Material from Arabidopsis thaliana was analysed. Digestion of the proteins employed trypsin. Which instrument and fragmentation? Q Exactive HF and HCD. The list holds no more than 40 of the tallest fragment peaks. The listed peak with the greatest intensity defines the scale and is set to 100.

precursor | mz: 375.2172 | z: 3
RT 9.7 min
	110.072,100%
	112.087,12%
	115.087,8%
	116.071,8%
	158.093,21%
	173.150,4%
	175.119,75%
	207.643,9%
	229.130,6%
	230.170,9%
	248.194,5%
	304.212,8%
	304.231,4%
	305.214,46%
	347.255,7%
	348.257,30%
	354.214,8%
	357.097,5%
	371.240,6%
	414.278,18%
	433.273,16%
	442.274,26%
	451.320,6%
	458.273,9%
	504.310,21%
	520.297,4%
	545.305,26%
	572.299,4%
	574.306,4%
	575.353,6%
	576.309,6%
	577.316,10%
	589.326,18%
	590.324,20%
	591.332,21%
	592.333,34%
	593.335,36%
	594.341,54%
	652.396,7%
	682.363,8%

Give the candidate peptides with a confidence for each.
1. [TMTpro]-HHSSPVR [90%]

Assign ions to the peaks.
110.07 (imm(H)); 112.09 (imm(R-NH3)); 158.09 (y1-NH3); 175.12 (y1); 305.21 (intact tag); 354.21 (y3-NH3); 371.24 (y3); 414.28 (a1); 442.27 (b1); 458.27 (y4); 545.31 (y5); 682.36 (y6)

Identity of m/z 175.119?
Assignment for m/z 175.119: y1, i.e. the last residue (R), charge 1+.